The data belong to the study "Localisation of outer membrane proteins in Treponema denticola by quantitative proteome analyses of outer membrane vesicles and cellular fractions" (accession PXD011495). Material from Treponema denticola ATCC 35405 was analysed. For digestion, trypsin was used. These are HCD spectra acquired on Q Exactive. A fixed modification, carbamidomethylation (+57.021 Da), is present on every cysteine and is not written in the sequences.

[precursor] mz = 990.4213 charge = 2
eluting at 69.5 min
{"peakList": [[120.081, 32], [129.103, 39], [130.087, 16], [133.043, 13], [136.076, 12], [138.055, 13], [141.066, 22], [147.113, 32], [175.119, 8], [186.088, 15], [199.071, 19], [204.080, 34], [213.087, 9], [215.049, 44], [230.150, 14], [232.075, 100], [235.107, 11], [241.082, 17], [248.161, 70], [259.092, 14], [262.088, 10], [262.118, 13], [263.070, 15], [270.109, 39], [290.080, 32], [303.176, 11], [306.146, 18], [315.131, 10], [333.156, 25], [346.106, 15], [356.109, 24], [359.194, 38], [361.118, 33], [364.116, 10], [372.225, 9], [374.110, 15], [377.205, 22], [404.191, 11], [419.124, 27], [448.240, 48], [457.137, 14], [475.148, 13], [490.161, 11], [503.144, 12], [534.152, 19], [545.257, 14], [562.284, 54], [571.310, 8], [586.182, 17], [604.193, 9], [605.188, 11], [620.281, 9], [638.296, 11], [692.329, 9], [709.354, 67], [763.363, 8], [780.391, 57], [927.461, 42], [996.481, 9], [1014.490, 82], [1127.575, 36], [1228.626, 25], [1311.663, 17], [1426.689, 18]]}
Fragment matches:
| m/z | ion |
|---|---|
| 147.113 | y(1) +K |
| 248.161 | y(2) +T |
| 377.205 | y(3) +E |
| 448.240 | y(4) +A |
| 562.284 | y(5) +N |
| 709.354 | y(6) +F |
| 780.391 | y(7) +A |
| 927.461 | y(8) +F |
| 1014.490 | y(9) +S |
| 1127.575 | y(10) +L |
| 1228.626 | y(11) +T |
| 232.075 | b(2) +AC |
| 361.118 | b(3) +E |
| 490.161 | b(4) +E |
| 605.188 | b(5) +D |
| 129.103 | y(1)-H2O |
| 130.087 | y(1)-NH3 |
| 230.150 | y(2)-H2O |
| 359.194 | y(3)-H2O |
| 545.257 | y(5)-NH3 |
| 692.329 | y(6)-NH3 |
| 763.363 | y(7)-NH3 |
| 996.481 | y(9)-H2O |
| 1311.663 | y(12)-CH4SO |
| 1426.689 | y(13)-CH4SO |
| 204.080 | a(2) |
| 186.088 | int NA |
| 235.107 | int SF |
| 241.082 | int EE-H2O |
| 259.092 | int EE |
| 262.088 | int CE-CO |
| 262.118 | int FN |
| 263.070 | int DM[+15.9949] |
| 290.080 | int CE |
| 306.146 | int SFA |
| 315.131 | int NAE |
| 333.156 | int AFN |
| 346.106 | int DM[+15.9949]T-H2O |
| 364.116 | int DM[+15.9949]T |
| 404.191 | int AFNA |
| 419.124 | int CEE |
| 534.152 | int CEED |
| 120.081 | immonium F |
| 133.043 | immonium C(cam) |
Top hit: ACEEDM[+15.9949]TLSFAFNAETK
ID confidence: 99%
Other possibilities: nothing close
Formula: C83H126N20O32S2
Calculated mass: 1978.8288 Da
Precursor error: -0.4 ppm
Matched intensity: 79%
Backbone bonds with an ion: 15 of 16
Protein's organism: Treponema denticola
Order not shown by the fragments: A1-C2